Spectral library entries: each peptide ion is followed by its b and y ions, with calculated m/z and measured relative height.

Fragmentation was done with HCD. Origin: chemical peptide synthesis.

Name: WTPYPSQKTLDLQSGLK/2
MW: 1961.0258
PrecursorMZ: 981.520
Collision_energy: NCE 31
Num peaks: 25
147.113 33 y1+
260.197 9 y2+
288.134 105 b2+
317.218 26 y3+
385.187 11 b3+
404.250 78 y4+
532.309 29 y5+
545.272 8 b9++
548.250 45 b4+
615.856 19 y11++
645.393 121 y6+
659.372 25 y12++
707.899 709 y13++
760.420 48 y7+
789.430 88 y14++
837.957 999 y15++
873.504 42 y8+
888.481 123 y16++
974.552 124 y9+
1102.647 66 y10+
1230.705 21 y11+
1317.737 41 y12+
1414.790 271 y13+
1577.853 27 y14+
1674.906 62 y15+

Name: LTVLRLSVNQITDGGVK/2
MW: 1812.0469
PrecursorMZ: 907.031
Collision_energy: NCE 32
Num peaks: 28
147.113 486 y1+
215.139 116 b2+
246.181 181 y2+
303.203 159 y3+
360.224 999 y4+
475.251 271 y5+
498.814 77 b9++
562.843 289 b10++
576.299 409 y6+
583.393 150 b5+
669.909 57 b12++
689.383 137 y7+
696.477 102 b6+
783.509 90 b7+
799.965 68 y15++
882.577 259 b8+
931.484 119 y9+
996.620 300 b9+
1030.553 85 y10+
1117.585 129 y11+
1124.679 387 b10+
1230.669 130 y12+
1237.763 298 b11+
1338.810 118 b12+
1453.837 767 b13+
1510.859 104 b14+
1567.880 328 b15+
1666.949 149 b16+

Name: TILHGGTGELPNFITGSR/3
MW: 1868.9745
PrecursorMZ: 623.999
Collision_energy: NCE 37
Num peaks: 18
175.119 400 y1+
215.139 187 b2+
262.151 67 y2+
319.172 217 y3+
420.220 999 y4+
446.238 267 y8++
465.282 234 b4+
522.303 84 b5+
533.304 678 y5+
579.325 82 b6+
680.373 843 y6+
737.394 208 b8+
794.416 640 y7+
848.439 124 b17++
866.437 987 b9+
891.468 942 y8+
979.521 361 b10+
1190.616 62 y11+